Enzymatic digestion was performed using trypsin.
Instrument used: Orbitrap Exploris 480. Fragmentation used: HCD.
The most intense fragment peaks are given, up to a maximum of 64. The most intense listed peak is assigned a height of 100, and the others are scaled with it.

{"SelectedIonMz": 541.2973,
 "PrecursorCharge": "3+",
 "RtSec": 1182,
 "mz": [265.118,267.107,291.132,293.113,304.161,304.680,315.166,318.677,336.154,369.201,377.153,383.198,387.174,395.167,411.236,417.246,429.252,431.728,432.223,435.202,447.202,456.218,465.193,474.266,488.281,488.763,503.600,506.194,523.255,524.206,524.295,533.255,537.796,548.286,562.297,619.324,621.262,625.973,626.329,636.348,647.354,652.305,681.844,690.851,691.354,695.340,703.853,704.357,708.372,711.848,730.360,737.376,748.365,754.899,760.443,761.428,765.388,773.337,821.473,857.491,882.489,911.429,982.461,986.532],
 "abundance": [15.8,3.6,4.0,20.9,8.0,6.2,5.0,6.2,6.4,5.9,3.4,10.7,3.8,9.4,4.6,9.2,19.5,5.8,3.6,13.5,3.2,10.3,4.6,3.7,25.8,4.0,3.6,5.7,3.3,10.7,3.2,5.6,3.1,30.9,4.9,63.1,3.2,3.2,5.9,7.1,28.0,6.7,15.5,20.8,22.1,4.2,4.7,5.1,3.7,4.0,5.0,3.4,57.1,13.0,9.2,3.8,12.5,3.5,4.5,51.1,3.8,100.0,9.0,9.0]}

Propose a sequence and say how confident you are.
LKEGAHEPLVLMER (confident)

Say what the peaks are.
267.107 -> int HE | 304.161 -> y(2) | 315.166 -> int KEG | 318.677 -> b(6)(2+) | 383.198 -> b(7)(2+) | 395.167 -> int EGAH | 429.252 -> y(7)(2+) | 431.728 -> b(8)(2+) | 435.202 -> y(3) | 503.600 -> y(13)(3+) | 537.796 -> b(10)(2+) | 548.286 -> y(4) | 562.297 -> y(9)(2+) | 619.324 -> b(6)-NH3 | 626.329 -> y(11)(2+) | 636.348 -> b(6) | 647.354 -> y(5) | 681.844 -> y(12)-H2O(2+) | 690.851 -> y(12)(2+) | 691.354 -> y(12)(2+) isotope | 748.365 -> b(7)-NH3 | 754.899 -> y(13)(2+) | 760.443 -> y(6) | 765.388 -> b(7) | 857.491 -> y(7) | 986.532 -> y(8)
Likely interfering peptide: TAYEMALER [z=2] - 336.154 -> b(3) | 417.246 -> y(3) | 488.281 -> y(4) | 911.429 -> y(7) | 982.461 -> y(8)